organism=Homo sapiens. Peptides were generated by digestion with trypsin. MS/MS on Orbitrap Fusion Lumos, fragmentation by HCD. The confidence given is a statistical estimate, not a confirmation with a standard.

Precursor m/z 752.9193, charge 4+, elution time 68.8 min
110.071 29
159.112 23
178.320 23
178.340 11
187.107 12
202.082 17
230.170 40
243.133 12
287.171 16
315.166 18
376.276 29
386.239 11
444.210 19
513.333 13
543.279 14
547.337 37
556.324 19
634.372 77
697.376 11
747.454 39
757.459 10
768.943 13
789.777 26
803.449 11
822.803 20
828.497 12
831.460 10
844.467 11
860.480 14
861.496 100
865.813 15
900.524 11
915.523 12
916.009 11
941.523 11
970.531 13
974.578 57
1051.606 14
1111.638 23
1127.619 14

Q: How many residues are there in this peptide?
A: It has 24 residues.

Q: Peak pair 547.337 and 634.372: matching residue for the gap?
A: The separation is 87.035, consistent with serine (S) at residue mass 87.032.

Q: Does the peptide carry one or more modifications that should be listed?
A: Yes, the peptide is modified: a TMT 6/10/11-plex tag on K11, carbamidomethylation on C12 and a TMT 6/10/11-plex tag on K24.

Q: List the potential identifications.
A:
  VSGGLEVLAEK(tmt)C(cam)PNLTHLNLSGNK(tmt) (99%)

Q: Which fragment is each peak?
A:
- y1+, 376.276
- y3+, 547.337
- y4+, 634.372
- y5+, 747.454
- y6+, 861.496
- y7+, 974.578
- y8+, 1111.638
- y8++, 556.324
- y12++, 768.943
- y16++, 1127.619
- y17+++, 789.777
- y18+++, 822.803
- y19+++, 865.813
- y22+++, 941.523
- y23+++, 970.531
- b2+, 187.107
- b6+, 543.279
- y6-NH3+, 844.467
- a2+, 159.112
- internal SGG, 202.082
- internal LE, 243.133
- internal NLS, 315.166
- Imm-H, 110.071
- intact tag, 230.170